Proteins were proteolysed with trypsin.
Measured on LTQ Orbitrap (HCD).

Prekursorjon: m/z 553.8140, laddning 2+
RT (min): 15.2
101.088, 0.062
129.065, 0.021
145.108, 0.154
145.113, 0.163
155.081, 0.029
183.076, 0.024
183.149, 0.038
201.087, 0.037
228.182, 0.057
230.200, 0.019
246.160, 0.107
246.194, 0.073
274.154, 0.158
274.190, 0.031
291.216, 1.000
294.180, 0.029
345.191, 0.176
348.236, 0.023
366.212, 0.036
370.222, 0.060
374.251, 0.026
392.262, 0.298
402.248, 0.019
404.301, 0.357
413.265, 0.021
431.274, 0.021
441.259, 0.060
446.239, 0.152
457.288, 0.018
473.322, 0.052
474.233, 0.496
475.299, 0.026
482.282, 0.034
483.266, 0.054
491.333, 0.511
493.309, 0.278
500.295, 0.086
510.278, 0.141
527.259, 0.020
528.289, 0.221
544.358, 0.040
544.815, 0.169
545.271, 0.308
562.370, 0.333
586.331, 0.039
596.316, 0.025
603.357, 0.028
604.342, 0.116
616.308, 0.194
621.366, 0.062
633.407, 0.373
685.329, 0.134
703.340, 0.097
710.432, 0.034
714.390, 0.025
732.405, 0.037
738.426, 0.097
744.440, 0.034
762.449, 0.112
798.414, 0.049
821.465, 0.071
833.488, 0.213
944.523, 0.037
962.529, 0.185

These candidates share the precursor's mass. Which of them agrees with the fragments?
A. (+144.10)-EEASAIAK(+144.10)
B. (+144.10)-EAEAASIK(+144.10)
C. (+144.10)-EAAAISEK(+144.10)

It's B: (+144.10)-EAEAASIK(+144.10). b and y ion matches: 5 for A, 13 for B and 5 for C.

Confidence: very strong
Peak labels:
145.108: whole tag
183.076: AE-H2O internal
201.087: AE internal
246.160: a1
274.154: b1
274.190: y1-NH3
291.216: y1
345.191: b2
404.301: y2
446.239: a3
473.322: y3-H2O
474.233: b3
491.333: y3
527.259: b4-H2O
544.358: y4-H2O
544.815: p-H2O++
545.271: b4
562.370: y4
616.308: b5
633.407: y5
685.329: b6-H2O
703.340: b6
744.440: y6-H2O
762.449: y6
798.414: b7-H2O
833.488: y7